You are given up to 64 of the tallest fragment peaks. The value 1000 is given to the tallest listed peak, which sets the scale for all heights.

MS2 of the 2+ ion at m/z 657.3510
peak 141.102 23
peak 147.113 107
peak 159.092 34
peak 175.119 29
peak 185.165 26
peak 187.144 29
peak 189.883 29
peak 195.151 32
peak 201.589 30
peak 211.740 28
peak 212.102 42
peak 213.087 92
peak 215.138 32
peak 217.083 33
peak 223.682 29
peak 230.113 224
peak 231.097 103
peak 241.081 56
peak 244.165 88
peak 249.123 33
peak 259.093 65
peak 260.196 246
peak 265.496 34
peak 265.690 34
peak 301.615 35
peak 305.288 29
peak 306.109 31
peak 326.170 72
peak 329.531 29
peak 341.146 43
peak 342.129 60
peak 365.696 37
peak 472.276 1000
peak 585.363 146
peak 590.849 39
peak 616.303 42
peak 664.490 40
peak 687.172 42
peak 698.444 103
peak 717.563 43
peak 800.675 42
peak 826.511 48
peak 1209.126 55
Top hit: EETQQLLPDLK 0.99
Molecular formula: C57H96N14O21
Precursor mass error: +0.0 ppm
Explained intensity: 69%
Bond coverage: 7 of 10
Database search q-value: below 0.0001
Protein match: Separin (Espl1, P60330)
Protein positions: 17-27
Fragment matches:
  472.276 y4
  260.196 y2
  230.113 int TQ
  585.363 y5
  147.113 y1
  231.097 a2
  698.444 y6
  213.087 int PD
  326.170 int LPD
  259.093 b2
  342.129 b3-H2O
  241.081 b2-H2O
  826.511 y7
  212.102 int TQ-H2O

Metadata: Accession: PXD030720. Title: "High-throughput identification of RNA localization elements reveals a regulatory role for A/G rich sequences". The sample under study is from Mus musculus. Sample conditions: material: RNA pull-down eluate from differentiated neuronal cell lysate; extract: desthiobiotinylated RNA affinity purification. Proteins were cut into peptides with trypsin. The data come from Q Exactive HF. Peaks come from MaxQuant's processed lists, in which most multiply charged fragments are given as 1+.